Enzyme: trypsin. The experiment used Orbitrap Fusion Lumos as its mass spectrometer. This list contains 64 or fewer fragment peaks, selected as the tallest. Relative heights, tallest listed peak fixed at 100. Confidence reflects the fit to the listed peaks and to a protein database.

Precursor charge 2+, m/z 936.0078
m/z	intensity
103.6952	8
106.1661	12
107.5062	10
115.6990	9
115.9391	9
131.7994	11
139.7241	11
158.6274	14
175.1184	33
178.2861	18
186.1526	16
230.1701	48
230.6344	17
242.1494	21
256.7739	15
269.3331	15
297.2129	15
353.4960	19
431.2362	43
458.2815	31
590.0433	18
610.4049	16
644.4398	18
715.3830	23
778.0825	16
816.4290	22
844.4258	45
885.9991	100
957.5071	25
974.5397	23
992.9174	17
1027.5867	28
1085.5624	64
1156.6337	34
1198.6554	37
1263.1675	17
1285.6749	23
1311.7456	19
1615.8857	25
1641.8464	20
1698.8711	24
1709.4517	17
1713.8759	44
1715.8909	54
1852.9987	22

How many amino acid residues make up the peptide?
The peptide has 12 residues.

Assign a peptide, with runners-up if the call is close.
(tmt)-K(succ)QEELQLLEQQR
ID confidence: highly likely, 90%
Next best: none close

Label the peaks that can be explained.
y1 175.1184
intact tag 230.1701
y3 431.2362
b1 458.2815
b3 715.3830
a4 816.4290
b4 844.4258
b5 957.5071
y8 1027.5867
b6 1085.5624
y9 1156.6337
b7 1198.6554
y10 1285.6749
b8 1311.7456

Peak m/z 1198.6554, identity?
The ion observed at m/z 1198.6554 is b7. It represents the first 7 residues (KQEELQL), charge 1+.

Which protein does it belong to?
Plectin (PLEC, A0A8I3N0L9), residues 2648 to 2659.

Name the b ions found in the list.
b1, b3, b4, b5, b6, b7 and b8.

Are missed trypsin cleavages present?
Missed sites: 0.